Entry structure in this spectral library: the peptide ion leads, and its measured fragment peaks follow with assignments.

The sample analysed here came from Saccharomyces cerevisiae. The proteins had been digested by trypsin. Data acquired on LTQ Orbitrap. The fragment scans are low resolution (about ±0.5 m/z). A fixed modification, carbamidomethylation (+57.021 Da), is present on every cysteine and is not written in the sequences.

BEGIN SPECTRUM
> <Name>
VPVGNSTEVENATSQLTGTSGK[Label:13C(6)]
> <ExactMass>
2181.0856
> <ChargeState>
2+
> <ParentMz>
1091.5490
ProductMz & Relative intensity & ion \\
449.33 & 160 & b5-H2O+ \\
550.34 & 307 &  \\
669.49 & 263 & y7+ \\
767.49 & 163 & b8-NH3+ \\
780.51 & 107 & y8-NH3+ \\
784.29 & 149 &  \\
866.56 & 171 & y9-H2O+ or b9-NH3+ \\
883.46 & 260 & b9+ \\
884.57 & 439 & y9+ \\
984.52 & 111 & a10+ \\
985.54 & 474 & y10+ \\
986.58 & 133 & y10+ isotope \\
1012.53 & 191 & b10+ \\
1033.38 & 193 &  \\
1042.33 & 321 & y21++ \\
1056.64 & 280 & y11+ \\
1057.64 & 105 & y11+ isotope \\
1064.57 & 157 &  \\
1065.42 & 244 &  \\
1073.29 & 165 &  \\
1074.01 & 999 &  \\
1074.72 & 240 &  \\
1126.65 & 112 & b11+ \\
1170.70 & 613 & y12+ \\
1171.85 & 169 & y12+ isotope \\
1280.55 & 126 &  \\
1281.68 & 288 & b13-NH3+ or y13-H2O+ \\
1298.89 & 214 &  \\
1299.73 & 818 & y13+ \\
1300.70 & 255 & y13+ isotope \\
1398.68 & 563 & y14+ \\
1399.81 & 215 & y14+ isotope \\
1527.75 & 175 & y15+ \\
1528.80 & 125 & y15+ isotope \\
1615.89 & 105 &  \\
1628.92 & 211 & y16+ \\
1715.90 & 264 & y17+ \\
1733.79 & 139 &  \\
1887.00 & 155 & y19+ \\
1887.98 & 105 & y19+ isotope \\
END SPECTRUM
ID confidence: confident, 99%